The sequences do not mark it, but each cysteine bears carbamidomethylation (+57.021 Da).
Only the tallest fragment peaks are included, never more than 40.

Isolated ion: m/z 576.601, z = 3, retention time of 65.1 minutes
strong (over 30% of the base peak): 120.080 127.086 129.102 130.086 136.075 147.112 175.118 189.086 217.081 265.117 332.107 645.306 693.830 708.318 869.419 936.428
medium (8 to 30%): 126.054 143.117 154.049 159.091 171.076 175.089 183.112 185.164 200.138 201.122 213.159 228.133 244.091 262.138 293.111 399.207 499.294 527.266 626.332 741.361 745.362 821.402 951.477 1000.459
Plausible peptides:
- INEWNAMQDVQSHR | 0.99
Mods: none | Calculated monoisotopic mass: 1726.7846 Da | Share of listed intensity explained: 19% | Backbone bonds with an ion: 8 of 13 | From protein: protein-serine/threonine phosphatase (ssh2b, A0A671TY65) | Position in protein: 229-242 | Protein's organism: Sparus aurata
Assignments: imm W = 159.091, y1 = 175.118, a2 = 200.138, b2 = 228.133, y3 = 399.207, y4 = 527.266, y5 = 626.332, y6 = 741.361, y7 = 869.419, y8 = 1000.459
Another precursor seems to contribute: SEDLDSMIDK/2 at m/z 576.76, with y1 = 147.112, b2 = 217.081, y2 = 262.138, b3 = 332.107, y6 = 708.318, y7 = 821.402, y8 = 936.428

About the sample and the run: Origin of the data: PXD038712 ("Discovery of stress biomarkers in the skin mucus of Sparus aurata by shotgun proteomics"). Organism(s): Sparus aurata. Conditions of this sample: material: skin mucus; treatment: hypoxia. Proteolysis: trypsin. MS used: Q Exactive.